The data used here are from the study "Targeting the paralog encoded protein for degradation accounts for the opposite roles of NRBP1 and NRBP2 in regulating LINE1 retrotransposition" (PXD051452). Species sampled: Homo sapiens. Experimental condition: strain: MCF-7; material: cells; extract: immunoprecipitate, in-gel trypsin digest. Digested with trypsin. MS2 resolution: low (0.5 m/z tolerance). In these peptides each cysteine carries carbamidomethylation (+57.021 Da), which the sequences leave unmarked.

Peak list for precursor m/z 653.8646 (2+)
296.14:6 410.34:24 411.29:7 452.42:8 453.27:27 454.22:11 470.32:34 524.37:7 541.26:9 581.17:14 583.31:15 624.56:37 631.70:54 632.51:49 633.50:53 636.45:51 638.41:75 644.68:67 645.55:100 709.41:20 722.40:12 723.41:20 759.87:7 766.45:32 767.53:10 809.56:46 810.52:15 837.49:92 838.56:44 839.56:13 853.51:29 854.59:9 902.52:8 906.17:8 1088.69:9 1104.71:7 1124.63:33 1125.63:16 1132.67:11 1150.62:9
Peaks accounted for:
| m/z | ion |
|---|---|
| 452.42 | y4-H2O |
| 453.27 | y4-NH3 |
| 470.32 | y4 |
| 541.26 | y5 or b5 |
| 638.41 | y6 |
| 644.68 | prec-H2O++ |
| 709.41 | y7 |
| 766.45 | y8 |
| 767.53 | y8 iso1 |
| 837.49 | b9 |
| 838.56 | b9 iso1 |
| 853.51 | y9 |
| 854.59 | y9 iso1 |
| 1104.71 | a12 |
| 1124.63 | y12 |
| 1125.63 | y12 iso1 |
| 1132.67 | b12 |
First choice: (+26)-RGTLSGAPAPPTR
Confidence: 75%
Other possibilities: none in contention